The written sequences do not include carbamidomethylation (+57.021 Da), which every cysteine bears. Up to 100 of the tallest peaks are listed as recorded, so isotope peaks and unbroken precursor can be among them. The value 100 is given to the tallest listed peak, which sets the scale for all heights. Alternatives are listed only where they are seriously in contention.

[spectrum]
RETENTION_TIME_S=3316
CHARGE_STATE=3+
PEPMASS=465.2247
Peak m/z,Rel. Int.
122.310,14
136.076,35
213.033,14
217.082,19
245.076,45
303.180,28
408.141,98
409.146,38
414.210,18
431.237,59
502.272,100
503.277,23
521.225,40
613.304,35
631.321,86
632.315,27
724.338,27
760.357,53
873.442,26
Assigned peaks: [(303.18, "y2"), (431.24, "y3"), (502.27, "y4"), (631.32, "y5"), (760.36, "y6"), (873.44, "y7"), (245.08, "b2"), (408.14, "b3"), (521.23, "b4"), (414.21, "y3-NH3"), (613.30, "y5-H2O"), (217.08, "a2"), (136.08, "immonium Y"), (409.15, "b3 iso1"), (503.28, "y4 iso1")]
Best hit: DEYLLEEAQQR
Posterior probability: 0.99
Modifications: none
Monoisotopic mass: 1392.6521 Da
Precursor mass error: +0.1 ppm
Explained intensity: 89%
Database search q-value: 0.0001
Source protein: Protein Shroom2 (Shroom2, Q7TP36)
Protein positions: 1129-1139
Taxon: Rattus norvegicus
Precursor neutral mass: 1392.652 Da
Stretches of unproven order: D1-E2, Q10-R11

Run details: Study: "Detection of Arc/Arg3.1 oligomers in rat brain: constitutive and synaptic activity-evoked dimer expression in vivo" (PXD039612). Sample source (organism): Rattus norvegicus. The study asks whether Arc/Arg3.1 forms oligomers in mammalian brain, using in situ crosslinking, Arc immunoprecipitation and SDS-PAGE. Gel bands matching Arc monomer, dimer or oligomer sizes were excised and analysed by LC-MS/MS to confirm Arc in them. Dentate gyrus tissue after LTP induction in rats was compared with contralateral control tissue by immunoblotting. Protease: trypsin. The instrument was Orbitrap Exploris 480, and the fragmentation method was HCD.